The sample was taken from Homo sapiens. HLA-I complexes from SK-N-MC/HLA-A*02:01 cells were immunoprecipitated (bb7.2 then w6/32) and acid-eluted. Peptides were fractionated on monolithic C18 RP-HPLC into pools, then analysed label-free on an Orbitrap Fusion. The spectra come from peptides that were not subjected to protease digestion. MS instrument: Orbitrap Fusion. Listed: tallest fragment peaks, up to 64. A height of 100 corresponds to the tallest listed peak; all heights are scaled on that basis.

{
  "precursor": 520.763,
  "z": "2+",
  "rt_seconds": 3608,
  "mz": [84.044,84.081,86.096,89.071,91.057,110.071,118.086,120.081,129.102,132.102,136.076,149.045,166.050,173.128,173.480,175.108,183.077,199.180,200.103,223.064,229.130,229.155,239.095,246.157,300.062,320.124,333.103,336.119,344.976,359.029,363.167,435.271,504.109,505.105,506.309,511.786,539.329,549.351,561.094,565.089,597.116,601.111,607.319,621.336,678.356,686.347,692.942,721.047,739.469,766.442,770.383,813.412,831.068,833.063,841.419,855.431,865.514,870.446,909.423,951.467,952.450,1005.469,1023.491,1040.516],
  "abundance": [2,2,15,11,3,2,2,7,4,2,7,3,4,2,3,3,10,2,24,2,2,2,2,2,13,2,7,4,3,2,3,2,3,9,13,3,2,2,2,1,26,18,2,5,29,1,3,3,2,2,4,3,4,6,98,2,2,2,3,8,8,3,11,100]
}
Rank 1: AQYGDFLRA [99%]
Modified residues: none
Elemental formula: C47H69N13O14
Share of listed intensity explained: 64%
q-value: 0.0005
Protein match: Unconventional myosin-IXb (MYO9B, Q13459)
Position in protein: 1786-1794
Organism: Homo sapiens
Observed mass: 1039.511 Da
Fragment annotation:
84.04,Imm-Q-NH3
86.10,Imm-L/I
120.08,Imm-F
136.08,Imm-Y
183.08,b2-NH3
200.10,b2
229.13,y2-NH3
246.16,y2
320.12,internal GDF
336.12,internal YGD
363.17,b3
506.31,y4
621.34,y5
678.36,y6
841.42,y7
951.47,b8
952.45,y8-NH3
1040.52,parent